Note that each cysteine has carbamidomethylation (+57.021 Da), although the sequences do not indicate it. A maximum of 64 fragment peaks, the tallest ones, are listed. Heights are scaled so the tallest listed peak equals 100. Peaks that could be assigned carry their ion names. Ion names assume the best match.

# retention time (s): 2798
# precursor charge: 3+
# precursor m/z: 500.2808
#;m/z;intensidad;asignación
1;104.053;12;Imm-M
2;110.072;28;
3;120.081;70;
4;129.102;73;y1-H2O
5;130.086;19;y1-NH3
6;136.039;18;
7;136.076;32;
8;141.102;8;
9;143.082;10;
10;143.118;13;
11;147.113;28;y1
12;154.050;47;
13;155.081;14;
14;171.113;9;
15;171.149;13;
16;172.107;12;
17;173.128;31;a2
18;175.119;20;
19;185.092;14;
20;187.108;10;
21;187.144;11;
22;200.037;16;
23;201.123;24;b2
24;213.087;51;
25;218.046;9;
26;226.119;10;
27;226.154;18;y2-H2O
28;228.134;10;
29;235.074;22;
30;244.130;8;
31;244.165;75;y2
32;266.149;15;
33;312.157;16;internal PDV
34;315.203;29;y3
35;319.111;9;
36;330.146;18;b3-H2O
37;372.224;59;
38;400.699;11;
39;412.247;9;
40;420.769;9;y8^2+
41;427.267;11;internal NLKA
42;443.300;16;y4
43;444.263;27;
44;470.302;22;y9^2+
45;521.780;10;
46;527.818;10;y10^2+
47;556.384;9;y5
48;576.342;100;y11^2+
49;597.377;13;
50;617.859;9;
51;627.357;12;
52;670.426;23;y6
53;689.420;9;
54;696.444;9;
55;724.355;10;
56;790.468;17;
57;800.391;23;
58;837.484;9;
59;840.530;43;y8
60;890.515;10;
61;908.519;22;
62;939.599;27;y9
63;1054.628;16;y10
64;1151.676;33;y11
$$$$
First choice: ISM[Oxidation]PDVGLNLKAPK (prob. 99%)
Molecular formula: C66H115N17O20S
Precursor error: -1.3 ppm
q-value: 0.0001
Species: Homo sapiens
Observed mass: 1497.821 Da
Residues the ladder does not order: I1-S2, G7-L8

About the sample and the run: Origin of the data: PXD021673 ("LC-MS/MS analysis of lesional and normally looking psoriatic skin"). The material is from Homo sapiens. Sample details: material: healthy skin; clinical group: healthy volunteer. For digestion, trypsin was used. Fragmentation: HCD; instrument: Q Exactive.